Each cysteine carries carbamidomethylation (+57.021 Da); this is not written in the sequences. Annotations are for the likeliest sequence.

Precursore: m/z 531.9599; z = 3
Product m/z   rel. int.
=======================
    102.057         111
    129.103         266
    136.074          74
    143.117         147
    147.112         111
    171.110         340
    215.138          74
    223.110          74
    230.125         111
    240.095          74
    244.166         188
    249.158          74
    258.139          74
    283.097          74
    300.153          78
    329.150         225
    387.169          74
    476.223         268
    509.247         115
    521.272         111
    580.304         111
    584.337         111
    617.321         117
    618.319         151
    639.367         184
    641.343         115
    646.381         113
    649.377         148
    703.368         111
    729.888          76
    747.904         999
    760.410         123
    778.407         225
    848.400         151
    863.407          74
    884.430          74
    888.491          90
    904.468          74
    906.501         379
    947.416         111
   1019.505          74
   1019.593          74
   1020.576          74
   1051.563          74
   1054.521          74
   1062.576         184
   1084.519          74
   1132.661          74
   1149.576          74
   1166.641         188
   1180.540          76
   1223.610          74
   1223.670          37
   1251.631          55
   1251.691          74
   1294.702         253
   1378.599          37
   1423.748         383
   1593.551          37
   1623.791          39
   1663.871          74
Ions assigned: 129.103 is y1-H2O, 136.074 is imm(Y), 143.117 is a2, 147.112 is y1, 171.110 is b2, 244.166 is y2, 300.153 is b3, 521.272 is y4, 649.377 is y5, 703.368 is y11-H2O^2, 747.904 is y12^2, 760.410 is y6-H2O, 778.407 is y6, 888.491 is y7-H2O, 906.501 is y7, 1019.593 is y8, 1166.641 is y9, 1294.702 is y10, 1423.748 is y11
Leading candidate: VAEQFIKEKNYPK
ID confidence: 0.99
Other candidates: none
PTMs: none; Molecular formula: C74H116N18O21; Monoisotopic mass: 1592.8562 Da; Bonds covered: 11 of 12; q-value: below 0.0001; Residues the ladder does not order: N10-Y11

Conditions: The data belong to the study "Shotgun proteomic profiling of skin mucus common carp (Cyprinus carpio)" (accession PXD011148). Sample: Cyprinus carpio. The enzyme used for digestion was trypsin. Source instrument: TripleTOF 5600.